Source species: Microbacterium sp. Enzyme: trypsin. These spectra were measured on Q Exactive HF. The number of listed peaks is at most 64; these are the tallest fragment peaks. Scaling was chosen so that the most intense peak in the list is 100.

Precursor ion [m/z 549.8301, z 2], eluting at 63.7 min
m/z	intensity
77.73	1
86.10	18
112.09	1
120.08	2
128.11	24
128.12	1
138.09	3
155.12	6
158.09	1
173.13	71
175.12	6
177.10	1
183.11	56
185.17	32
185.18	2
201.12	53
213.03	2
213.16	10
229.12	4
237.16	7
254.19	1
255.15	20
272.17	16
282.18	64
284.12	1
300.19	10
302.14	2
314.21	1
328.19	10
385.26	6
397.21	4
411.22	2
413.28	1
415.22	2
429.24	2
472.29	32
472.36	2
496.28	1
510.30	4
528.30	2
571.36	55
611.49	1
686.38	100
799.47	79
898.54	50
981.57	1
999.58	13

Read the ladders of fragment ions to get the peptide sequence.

The precursor ion at m/z 549.8301 carries charge 2+, so its neutral mass is 1097.646 Da.

Beginning at water plus a proton (19.018), read the y ions from the C-terminus:
y1 175.12: +156.10 = R
y2 272.17: +97.05 = P
y4 472.29: +200.12 = possibly L/I + S, or T + V (order not shown)
y5 571.36: +99.07 = V
y6 686.38: +115.02 = D
y7 799.47: +113.09 = L/I
y8 898.54: +99.07 = V
y9 999.58: +101.04 = T
Going from the last y ion to the whole peptide (MH+): 99.07 = V

The b ions, taken from the N-terminus, build up from a proton (1.007):
b2 201.12: +200.11 = possibly L/I + S, or T + V (order not shown)
b3 300.19: +99.07 = V
b4 413.28: +113.09 = L/I
b5 528.30: +115.02 = D

Combined: VTVLDV[gap 200.12]PR. These steps give only the mass of each gap. Leu and Ile weigh the same, so both are written L.

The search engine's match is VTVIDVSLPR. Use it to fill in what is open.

SL weighs 200.116, for the gap of 200.12.
Peptide mass: 1097.644 Da (calculated).

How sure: firm
Peak identities: 175.12 -> y1, 272.17 -> y2, 472.29 -> y4, 571.36 -> y5, 686.38 -> y6, 799.47 -> y7, 898.54 -> y8, 999.58 -> y9, 201.12 -> b2, 300.19 -> b3, 413.28 -> b4, 528.30 -> b5, 158.09 -> y1-NH3, 255.15 -> y2-NH3, 981.57 -> y9-H2O, 183.11 -> b2-H2O, 282.18 -> b3-H2O, 510.30 -> b5-H2O, 173.13 -> a2, 185.17 -> int VI-CO, 213.16 -> int VI, 229.12 -> int ID, 284.12 -> int DVS-H2O, 302.14 -> int DVS, 314.21 -> int TVI, 328.19 -> int VID, 415.22 -> int IDVS, 429.24 -> int TVID, 86.10 -> immonium L/I, 112.09 -> immonium R-NH3